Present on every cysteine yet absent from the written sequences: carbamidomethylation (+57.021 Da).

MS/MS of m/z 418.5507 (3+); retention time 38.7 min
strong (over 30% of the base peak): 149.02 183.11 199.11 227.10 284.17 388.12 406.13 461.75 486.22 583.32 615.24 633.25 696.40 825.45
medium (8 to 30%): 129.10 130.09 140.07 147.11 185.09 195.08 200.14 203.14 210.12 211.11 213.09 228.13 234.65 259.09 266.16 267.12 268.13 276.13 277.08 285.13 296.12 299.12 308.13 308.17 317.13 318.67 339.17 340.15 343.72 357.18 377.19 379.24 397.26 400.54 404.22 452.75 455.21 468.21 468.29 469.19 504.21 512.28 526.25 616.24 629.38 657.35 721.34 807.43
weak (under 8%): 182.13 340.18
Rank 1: ETTPELDALHK (high, 99%)
Calculated mass: 1252.6299 Da; Cleavages seen: 9 of 10; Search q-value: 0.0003; Neutral mass: 1252.630 Da; Order not shown by the fragments: E1-T2
Assigned peaks: 129.10 y1-H2O+, 130.09 y1-NH3+, 147.11 y1+, 213.09 b2-H2O+, 234.65 y4++, 266.16 y2-H2O+, 284.17 y2+, 308.17 y8+++, 340.18 PEL internal, 397.26 y3+, 404.22 y7-H2O++, 452.75 y8-H2O++, 455.21 PELD internal, 461.75 y8++, 468.29 y4+, 512.28 y9++, 526.25 PELDA internal, 583.32 y5+, 696.40 y6+, 807.43 y7-H2O+, 825.45 y7+

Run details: Protease for the digest: trypsin. Measurements were performed with Q Exactive HF as the instrument.